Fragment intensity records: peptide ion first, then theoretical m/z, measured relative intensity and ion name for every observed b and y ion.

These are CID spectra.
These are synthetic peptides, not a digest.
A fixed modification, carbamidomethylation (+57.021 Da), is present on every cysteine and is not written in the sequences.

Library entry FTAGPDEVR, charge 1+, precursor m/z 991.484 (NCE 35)
274.187[0.01] [y2]
320.160[0.01] [b3]
377.182[0.03] [b4]
403.230[1.00] [y3]
474.235[0.01] [b5]
518.257[0.04] [y4]
589.262[0.06] [b6]
615.310[0.15] [y5]
672.331[0.39] [y6]
718.304[0.05] [b7]
743.368[0.42] [y7]
817.373[0.07] [b8]
844.416[0.08] [y8]

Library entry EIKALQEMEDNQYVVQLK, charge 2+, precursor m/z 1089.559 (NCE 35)
371.229[0.11] [b3]
388.255[0.11] [y3]
442.266[0.08] [b4]
487.324[0.32] [y4]
555.350[0.10] [b5]
586.392[0.17] [y5]
594.284[0.02] [b10^2]
618.317[0.04] [y10^2]
651.306[0.02] [b11^2]
683.409[0.14] [b6]
715.335[0.03] [b12^2]
748.359[0.01] [y12^2]
749.456[0.25] [y6]
812.388[0.18] [y13^2]
812.451[0.18] [b7]
846.401[0.06] [b14^2]
877.514[0.09] [y7]
904.448[0.06] [y15^2]
943.492[0.15] [b8]
968.496[0.70] [y16^2]
991.557[0.53] [y8]
1016.506[0.33] [b17^2]
1025.038[0.29] [y17^2]
1072.534[1.00] [b9]
1106.584[0.33] [y9]
1187.561[0.32] [b10]
1235.627[0.35] [y10]
1301.604[0.07] [b11]
1366.667[0.38] [y11]
1429.663[0.08] [b12]
1495.710[0.41] [y12]
1592.726[0.07] [b13]
1623.768[0.21] [y13]
1691.795[0.22] [b14]
1736.852[0.12] [y14]
1790.863[0.24] [b15]
1807.890[0.16] [y15]
1918.922[0.06] [b16]
1935.984[0.01] [y16]

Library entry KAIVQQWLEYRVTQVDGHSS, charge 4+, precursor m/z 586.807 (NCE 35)
193.082[0.01] [y2]
194.085[0.01] [y4^2]
200.139[0.01] [b2]
251.598[0.01] [y5^2]
270.679[0.02] [b5^2]
301.132[0.02] [y6^2]
313.223[0.03] [b3]
330.141[0.01] [y3]
334.708[0.02] [b6^2]
362.516[0.01] [y10^3]
365.162[0.01] [y7^2]
387.162[0.03] [y4]
412.292[0.10] [b4]
415.686[0.03] [y8^2]
416.870[0.01] [y11^3]
427.748[0.22] [b7^2]
465.220[0.01] [y9^2]
472.598[0.02] [b11^3]
484.290[0.12] [b8^2]
502.189[0.21] [y5]
505.621[0.03] [b12^3]
539.303[0.10] [b13^3]
540.350[0.10] [b5]
543.270[0.08] [y10^2]
548.811[0.14] [b9^2]
559.606[0.18] [y14^3]
601.258[0.10] [y6]
602.292[0.08] [y15^3]
615.012[0.04] [b15^3]
624.802[0.34] [y11^2]
630.343[0.02] [b10^2]
653.355[0.03] [b16^3]
668.409[0.11] [b6]
672.362[0.02] [b17^3]
678.001[0.06] [y17^3]
689.323[1.00] [y12^2]
708.393[0.05] [b11^2]
715.696[0.03] [y18^3]
718.048[0.02] [b18^3]
729.316[0.05] [y7]
739.375[0.07] [y19^3]
745.865[0.64] [y13^2]
747.059[0.17] [b19^3]
757.928[0.05] [b12^2]
808.451[0.04] [b13^2]
830.364[0.03] [y8]
838.905[0.10] [y14^2]
854.488[0.09] [b7]
872.481[0.13] [b14^2]
902.934[0.01] [y15^2]
922.015[0.01] [b15^2]
929.432[0.01] [y9]
967.572[0.02] [b8]
979.528[0.01] [b16^2]
1016.498[0.01] [y17^2]
1076.568[0.01] [b18^2]
1085.533[0.01] [y10]
1096.615[0.01] [b9]
1108.558[0.01] [y19^2]
1248.597[0.01] [y11]
1377.639[0.01] [y12]